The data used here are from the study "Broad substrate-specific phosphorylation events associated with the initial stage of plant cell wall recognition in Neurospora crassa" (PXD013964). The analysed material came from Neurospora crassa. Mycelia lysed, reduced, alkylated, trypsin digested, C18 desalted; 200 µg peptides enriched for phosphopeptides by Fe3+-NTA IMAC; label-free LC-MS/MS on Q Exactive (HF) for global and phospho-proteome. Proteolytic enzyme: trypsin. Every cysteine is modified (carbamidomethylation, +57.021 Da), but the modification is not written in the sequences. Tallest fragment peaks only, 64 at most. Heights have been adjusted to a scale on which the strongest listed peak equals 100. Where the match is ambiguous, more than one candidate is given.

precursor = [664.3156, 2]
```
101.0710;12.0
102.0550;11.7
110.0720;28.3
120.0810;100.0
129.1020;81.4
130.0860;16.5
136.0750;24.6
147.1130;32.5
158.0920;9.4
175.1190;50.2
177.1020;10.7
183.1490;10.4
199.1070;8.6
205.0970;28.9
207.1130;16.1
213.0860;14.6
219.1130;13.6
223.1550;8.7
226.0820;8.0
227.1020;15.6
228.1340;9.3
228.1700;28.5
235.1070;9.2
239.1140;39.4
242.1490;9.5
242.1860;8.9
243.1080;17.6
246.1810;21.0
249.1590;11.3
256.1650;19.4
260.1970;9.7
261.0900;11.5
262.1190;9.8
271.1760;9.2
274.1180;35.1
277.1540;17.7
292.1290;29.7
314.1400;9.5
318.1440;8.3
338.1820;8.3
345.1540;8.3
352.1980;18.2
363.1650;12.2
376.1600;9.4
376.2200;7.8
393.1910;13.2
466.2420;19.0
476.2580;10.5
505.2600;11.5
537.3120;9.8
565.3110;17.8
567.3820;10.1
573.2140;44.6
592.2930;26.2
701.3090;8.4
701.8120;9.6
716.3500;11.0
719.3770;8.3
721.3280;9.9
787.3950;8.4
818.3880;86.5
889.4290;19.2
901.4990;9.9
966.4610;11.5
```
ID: FGSFAPESSGDVK
Confidence: high, 99%
Modifications: none; Calculated mass: 1326.6092 Da; Explained intensity: 49%; Bond coverage: 8 of 12; Protein match: Phospholipase (NCU06342, Q7S9W4); Measured neutral mass: 1326.617 Da
Annotation:
m/z 147.1130: y1
m/z 246.1810: y2
m/z 505.2600: y5
m/z 592.2930: y6
m/z 818.3880: y8
m/z 889.4290: y9
m/z 205.0970: b2
m/z 292.1290: b3
m/z 129.1020: y1-18
m/z 130.0860: y1-17
m/z 228.1700: y2-18
m/z 274.1180: b3-18
m/z 177.1020: a2
m/z 363.1650: internal GSFA
m/z 573.2140: internal PESSGD
m/z 102.0550: E immonium
m/z 120.0810: F immonium